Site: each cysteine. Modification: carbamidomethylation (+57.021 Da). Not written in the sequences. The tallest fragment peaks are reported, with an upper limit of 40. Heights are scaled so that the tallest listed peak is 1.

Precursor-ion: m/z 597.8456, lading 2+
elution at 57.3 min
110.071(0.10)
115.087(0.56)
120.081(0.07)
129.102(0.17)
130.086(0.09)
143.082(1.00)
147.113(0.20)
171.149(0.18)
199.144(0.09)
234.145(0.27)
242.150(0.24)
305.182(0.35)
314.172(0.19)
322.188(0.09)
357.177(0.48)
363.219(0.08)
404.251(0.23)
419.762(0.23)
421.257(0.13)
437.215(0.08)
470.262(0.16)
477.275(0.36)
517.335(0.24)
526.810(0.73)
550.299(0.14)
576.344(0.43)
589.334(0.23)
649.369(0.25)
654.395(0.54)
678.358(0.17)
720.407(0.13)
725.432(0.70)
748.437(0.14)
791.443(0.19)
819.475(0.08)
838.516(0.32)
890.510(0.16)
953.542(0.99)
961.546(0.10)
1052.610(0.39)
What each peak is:
y1 147.113
y2 234.145
y3 305.182
y4 404.251
y5 517.335
y6 654.395
y7 725.432
y7^2 363.219
y8 838.516
y8^2 419.762
y9 953.542
y9^2 477.275
y10 1052.610
y10^2 526.810
b1 143.082
b2 242.150
b3 357.177
b4 470.262
b6 678.358
b7 791.443
b8 890.510
b9 961.546
y1-H2O 129.102
y1-NH3 130.086
a1 115.087
p-NH3^2 589.334
internal LAH 322.188
internal AHLV 421.257
internal DLAH 437.215
Imm-H 110.071
Best candidate: (carb)-VVDLAHLVASK
How sure: 85%
Chemical formula: C53H91N15O16; Precursor mass error: -0.1 ppm; Intensity explained: 85%; Precursor neutral mass: 1193.677 Da; Order not fixed by the main ion series: none

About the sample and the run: organism=Arabidopsis thaliana. The sample: material: whole seedlings; time: 11 days old. Digestion was done with trypsin. Fragmentation by HCD; spectra measured on Orbitrap Fusion Lumos.